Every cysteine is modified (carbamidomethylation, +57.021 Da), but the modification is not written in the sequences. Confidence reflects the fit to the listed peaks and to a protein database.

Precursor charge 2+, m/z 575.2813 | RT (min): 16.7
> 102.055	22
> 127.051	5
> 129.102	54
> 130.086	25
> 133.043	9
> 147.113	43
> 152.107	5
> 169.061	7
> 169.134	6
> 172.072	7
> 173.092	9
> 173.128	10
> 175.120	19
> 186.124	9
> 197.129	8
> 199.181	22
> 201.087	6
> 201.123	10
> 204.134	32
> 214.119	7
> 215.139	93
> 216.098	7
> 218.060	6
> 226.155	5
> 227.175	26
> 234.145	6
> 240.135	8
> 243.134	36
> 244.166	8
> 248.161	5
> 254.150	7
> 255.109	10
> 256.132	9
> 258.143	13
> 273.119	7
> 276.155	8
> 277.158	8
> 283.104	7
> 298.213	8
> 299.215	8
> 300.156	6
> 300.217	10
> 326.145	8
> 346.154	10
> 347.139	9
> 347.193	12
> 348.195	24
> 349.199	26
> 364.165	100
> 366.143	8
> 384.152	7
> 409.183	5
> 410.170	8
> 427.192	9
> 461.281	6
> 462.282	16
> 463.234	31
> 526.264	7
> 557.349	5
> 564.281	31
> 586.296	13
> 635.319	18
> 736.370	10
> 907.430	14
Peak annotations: 147.113 [y1 +K], 204.134 [y2 +G], 364.165 [y3 +C], 463.234 [y4 +V], 564.281 [y5 +T], 635.319 [y6 +A], 736.370 [y7 +T], 907.430 [y9 +GN], 243.134 [b2 +LE], 300.156 [b3 +G], 129.102 [y1-H2O], 130.086 [y1-NH3], 186.124 [y2-H2O], 346.154 [y3-H2O], 347.139 [y3-NH3], 215.139 [a2], 172.072 [int GN], 173.092 [int TA], 173.128 [int TV-CO], 201.123 [int TV], 216.098 [int NT], 218.060 [int CG], 255.109 [int GNT-H2O], 273.119 [int GNT], 102.055 [immonium E], 133.043 [immonium C(cam)]
Rank 1: LEGNTATVCGK (prob. 0.99)
Molecular formula: C46H80N14O18S
Calculated mass: 1148.5496 Da
Mass error: -1.3 ppm
Matched intensity: 62%
Backbone bonds with an ion: 9 of 10
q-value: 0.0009
Organism: Drosophila melanogaster
Observed mass: 1148.548 Da

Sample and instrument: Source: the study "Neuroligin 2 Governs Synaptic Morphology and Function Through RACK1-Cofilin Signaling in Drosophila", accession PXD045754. Sample species: Drosophila melanogaster. Protease used: trypsin. Precursors were fragmented using HCD; instrument: Q Exactive.